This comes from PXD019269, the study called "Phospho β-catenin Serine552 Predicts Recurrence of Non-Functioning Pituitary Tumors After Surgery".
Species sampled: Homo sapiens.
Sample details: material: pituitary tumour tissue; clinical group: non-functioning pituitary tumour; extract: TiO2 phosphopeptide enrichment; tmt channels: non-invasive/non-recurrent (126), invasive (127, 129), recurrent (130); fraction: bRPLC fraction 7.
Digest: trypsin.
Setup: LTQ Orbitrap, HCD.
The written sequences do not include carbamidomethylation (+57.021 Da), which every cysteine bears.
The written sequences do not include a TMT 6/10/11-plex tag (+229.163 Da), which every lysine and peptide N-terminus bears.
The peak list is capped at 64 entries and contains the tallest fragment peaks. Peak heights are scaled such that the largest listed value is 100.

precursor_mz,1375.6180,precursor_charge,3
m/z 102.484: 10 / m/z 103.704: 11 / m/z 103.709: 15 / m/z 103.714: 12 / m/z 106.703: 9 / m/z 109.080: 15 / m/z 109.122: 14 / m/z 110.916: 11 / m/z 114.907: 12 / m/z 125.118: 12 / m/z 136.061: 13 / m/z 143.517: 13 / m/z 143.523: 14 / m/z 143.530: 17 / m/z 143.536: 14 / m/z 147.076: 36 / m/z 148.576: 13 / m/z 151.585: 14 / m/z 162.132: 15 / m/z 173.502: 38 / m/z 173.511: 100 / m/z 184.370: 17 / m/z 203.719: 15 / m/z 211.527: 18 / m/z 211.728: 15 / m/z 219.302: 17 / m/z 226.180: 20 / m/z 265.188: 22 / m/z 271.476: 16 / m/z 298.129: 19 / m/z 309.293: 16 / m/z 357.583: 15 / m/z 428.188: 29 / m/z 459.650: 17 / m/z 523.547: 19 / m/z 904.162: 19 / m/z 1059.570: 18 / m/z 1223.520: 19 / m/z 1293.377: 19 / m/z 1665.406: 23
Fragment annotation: -
Sequence: no peptide assigned
Precursor neutral mass: 4123.832 Da